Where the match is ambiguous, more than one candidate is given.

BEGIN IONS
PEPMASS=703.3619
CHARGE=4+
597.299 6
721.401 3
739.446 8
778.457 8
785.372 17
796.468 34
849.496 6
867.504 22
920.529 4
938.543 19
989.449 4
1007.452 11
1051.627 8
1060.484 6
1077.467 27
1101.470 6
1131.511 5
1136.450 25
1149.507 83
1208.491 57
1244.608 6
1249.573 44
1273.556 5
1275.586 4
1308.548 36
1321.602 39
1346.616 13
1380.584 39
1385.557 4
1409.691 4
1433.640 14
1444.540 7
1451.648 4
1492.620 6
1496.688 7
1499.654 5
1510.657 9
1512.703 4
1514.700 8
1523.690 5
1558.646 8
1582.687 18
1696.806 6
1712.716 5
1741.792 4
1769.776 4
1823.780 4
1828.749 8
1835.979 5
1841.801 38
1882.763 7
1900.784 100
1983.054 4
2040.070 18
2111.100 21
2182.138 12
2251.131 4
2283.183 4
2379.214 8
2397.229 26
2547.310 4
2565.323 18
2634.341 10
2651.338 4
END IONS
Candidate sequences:
1. GTSPANTAAGFGDHYAGLALAAGSLAALHK [0.90]
PTMs: none
Theoretical neutral mass: 2809.4147 Da
Mass error: +1.3 ppm
From protein: (R)-2-hydroxy-4-methylpentanoate CoA-transferase (hadA, Q5U921)
Measured neutral mass: 2809.418 Da
Residues the ladder does not order: G1-S3, P4-A5, G12-A19, S24-K30
Assignments: 739.446 [y7]; 778.457 [y8-H2O]; 796.468 [y8]; 849.496 [y9-H2O]; 867.504 [y9]; 920.529 [y10-H2O]; 938.543 [y10]; 1051.627 [y11]; 1558.646 [b17-NH3]; 1741.792 [b19-H2O]; 1835.979 [y19]; 1983.054 [y20]; 2040.070 [y21]; 2111.100 [y22]; 2182.138 [y23]; 2283.183 [y24]; 2379.214 [y25-H2O]; 2397.229 [y25]; 2547.310 [y27-H2O]; 2565.323 [y27]; 2634.341 [y28-H2O]

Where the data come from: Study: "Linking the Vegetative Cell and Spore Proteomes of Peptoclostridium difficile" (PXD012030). Material from Clostridioides difficile 630 was analysed. The study compares the proteomes of Peptoclostridium difficile vegetative cells and spores. 15N-labelled vegetative cells are mixed with unlabelled spores for relative quantification of proteins shared or specific to each cell form. Experimental condition: strain: 630; method: 15N metabolic labelling; ZIC-HILIC fractionation; nanoLC FT-ICR MS/MS. Protease used: trypsin.